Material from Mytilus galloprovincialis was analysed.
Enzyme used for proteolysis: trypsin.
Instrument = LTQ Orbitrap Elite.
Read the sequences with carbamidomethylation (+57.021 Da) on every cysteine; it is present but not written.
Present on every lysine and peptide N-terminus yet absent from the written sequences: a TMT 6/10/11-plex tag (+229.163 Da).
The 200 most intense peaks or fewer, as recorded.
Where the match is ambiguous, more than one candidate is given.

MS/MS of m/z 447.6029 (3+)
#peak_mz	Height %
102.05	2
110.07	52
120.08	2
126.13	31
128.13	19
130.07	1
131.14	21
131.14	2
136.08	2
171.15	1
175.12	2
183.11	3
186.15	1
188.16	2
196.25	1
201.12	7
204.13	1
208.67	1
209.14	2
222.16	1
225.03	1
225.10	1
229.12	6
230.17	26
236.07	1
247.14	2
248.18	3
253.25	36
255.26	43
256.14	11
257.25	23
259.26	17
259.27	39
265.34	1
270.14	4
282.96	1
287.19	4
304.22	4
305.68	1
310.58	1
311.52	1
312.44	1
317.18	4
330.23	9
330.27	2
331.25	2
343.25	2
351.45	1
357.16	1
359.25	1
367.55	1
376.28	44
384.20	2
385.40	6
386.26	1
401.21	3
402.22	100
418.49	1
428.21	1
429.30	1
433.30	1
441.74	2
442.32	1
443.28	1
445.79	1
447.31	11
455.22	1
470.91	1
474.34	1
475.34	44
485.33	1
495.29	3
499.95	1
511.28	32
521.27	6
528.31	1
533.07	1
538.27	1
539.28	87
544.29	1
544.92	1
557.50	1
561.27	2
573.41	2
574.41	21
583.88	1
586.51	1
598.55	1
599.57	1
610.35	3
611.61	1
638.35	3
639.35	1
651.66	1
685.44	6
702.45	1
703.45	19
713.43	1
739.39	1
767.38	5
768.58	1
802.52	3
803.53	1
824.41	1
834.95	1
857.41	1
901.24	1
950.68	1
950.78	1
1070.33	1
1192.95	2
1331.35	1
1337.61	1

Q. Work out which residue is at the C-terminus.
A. Residue: lysine (K).

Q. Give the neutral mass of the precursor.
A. Multiplying (m/z − 1.00728) by 3 gives a neutral mass of 1339.787 Da.

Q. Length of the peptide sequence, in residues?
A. It has 8 residues.

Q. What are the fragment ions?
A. 402.22 [b2+], 539.28 [b3+], 110.07 [Imm-H], 475.34 [y2+], 376.28 [y1+], 511.28 [a3+], 126.13 [reporter], 230.17 [intact tag], 131.14 [reporter], 574.41 [y3+], 128.13 [reporter], 703.45 [y4+], 201.12 [int(VE-CO)], 685.44 [y4-H2O+], 521.27 [b3-H2O+], 229.12 [int(VE)], 767.38 [b5+], 270.14 [b3++], 287.19 [b1+], 802.52 [y5+], 638.35 [b4+], 610.35 [a4+], 102.05 [Imm-E], 131.14 [reporter], 384.20 [b5++], 739.39 [a5+], 359.25 [y1-NH3+], 639.35 [b4+ 13C], 803.53 [y5+ 13C]

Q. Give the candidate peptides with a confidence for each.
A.
1. GDHVEVVK (0.99)

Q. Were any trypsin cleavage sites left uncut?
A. None were missed.

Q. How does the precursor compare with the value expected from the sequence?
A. From the calculated m/z, 447.6028, an error of +0.2 ppm follows.

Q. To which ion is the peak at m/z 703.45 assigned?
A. At m/z 703.45 the ion is y4+, which denotes the last 4 residues (EVVK), charge 1+.

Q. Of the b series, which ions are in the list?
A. b1, b2, b3, b4 and b5.